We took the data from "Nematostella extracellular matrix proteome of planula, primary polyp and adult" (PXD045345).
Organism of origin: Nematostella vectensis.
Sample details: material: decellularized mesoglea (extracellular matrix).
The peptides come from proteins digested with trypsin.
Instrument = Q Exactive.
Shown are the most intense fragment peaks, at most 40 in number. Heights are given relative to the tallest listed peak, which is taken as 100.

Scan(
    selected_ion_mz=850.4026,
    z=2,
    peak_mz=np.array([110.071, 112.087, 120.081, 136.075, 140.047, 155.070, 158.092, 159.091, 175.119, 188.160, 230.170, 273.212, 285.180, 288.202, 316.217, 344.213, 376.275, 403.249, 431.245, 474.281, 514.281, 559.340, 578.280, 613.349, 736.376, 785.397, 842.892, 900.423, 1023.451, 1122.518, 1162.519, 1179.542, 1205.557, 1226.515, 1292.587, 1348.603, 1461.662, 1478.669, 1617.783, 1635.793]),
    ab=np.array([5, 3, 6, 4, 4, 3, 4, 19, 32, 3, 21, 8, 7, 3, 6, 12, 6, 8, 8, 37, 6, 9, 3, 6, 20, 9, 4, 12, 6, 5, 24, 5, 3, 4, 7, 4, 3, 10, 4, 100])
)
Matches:
1. [+229.1629]-NSM[+15.9949]VGDDFDWIR	99%
Modified residues: a TMT 6/10/11-plex tag on the N-terminus and oxidation on M3
Molecular formula: C71[13C]4H111N18[15N]O24S
Monoisotopic mass: 1698.7875 Da
Mass error: +1.9 ppm
Share of listed intensity explained: 60%
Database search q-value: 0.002
Source protein: Uncharacterized protein (NEMVEDRAFT_v1g198667, A7RL30)
Protein positions: 546-557
Peak assignments: y1 175.119; y2 288.202; y3 474.281; y5 736.376; y8 1023.451; y9 1122.518; b1 344.213; b2 431.245; b3 578.280; b9 1226.515; y1-NH3 158.092; y10-CH4SO 1205.557; y11-CH4SO 1292.587; b3-CH4SO 514.281; b4-CH4SO 613.349; b6-CH4SO 785.397; b7-CH4SO 900.423; b9-CH4SO 1162.519; b10-CH4SO 1348.603; a1 316.217; a2 403.249; immonium R-NH3 112.087; immonium F 120.081; immonium W 159.091; tag ion 230.170